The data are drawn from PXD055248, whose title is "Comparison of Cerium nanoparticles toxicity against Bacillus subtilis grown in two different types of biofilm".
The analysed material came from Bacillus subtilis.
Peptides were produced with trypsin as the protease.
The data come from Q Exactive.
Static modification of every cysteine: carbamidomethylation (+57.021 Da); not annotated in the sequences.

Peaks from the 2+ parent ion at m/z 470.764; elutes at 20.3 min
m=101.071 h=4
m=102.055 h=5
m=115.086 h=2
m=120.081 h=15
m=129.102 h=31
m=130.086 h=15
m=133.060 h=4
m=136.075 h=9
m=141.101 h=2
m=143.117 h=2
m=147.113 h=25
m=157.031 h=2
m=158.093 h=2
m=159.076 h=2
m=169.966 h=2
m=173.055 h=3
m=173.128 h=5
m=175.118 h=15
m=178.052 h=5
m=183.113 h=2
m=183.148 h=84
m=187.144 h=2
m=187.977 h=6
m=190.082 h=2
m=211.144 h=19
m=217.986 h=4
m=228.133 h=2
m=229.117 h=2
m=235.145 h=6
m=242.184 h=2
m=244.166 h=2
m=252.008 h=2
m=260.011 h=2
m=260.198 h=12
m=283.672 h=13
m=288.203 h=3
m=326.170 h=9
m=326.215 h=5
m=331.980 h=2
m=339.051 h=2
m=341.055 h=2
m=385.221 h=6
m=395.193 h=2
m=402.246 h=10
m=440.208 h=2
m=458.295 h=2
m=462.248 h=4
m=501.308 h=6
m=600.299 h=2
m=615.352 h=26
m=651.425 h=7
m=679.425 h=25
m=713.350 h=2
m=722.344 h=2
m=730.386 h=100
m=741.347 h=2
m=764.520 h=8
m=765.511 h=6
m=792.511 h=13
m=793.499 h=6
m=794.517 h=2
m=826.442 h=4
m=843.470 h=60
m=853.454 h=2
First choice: PLDNVNIR
Chance of being right: 0.99
Modified residues: none
Molecular formula: C40H69N13O13
Calculated mass: 939.5138 Da
Explained intensity: 56%
Bonds covered: 7 of 7
Organism: Bacillus subtilis
Order taken from the database: none
Labelled peaks: y1-NH3 (158.093), y1 (175.118), a2 (183.148), b2 (211.144), int(NI) (228.133), int(LD) (229.117), y2 (288.203), b3 (326.170), y3-NH3 (385.221), y3 (402.246), b4 (440.208), prec-NH3²⁺ (462.248), y4 (501.308), y5 (615.352), y6-NH3 (713.350), y6 (730.386), y7-NH3 (826.442), y7 (843.470)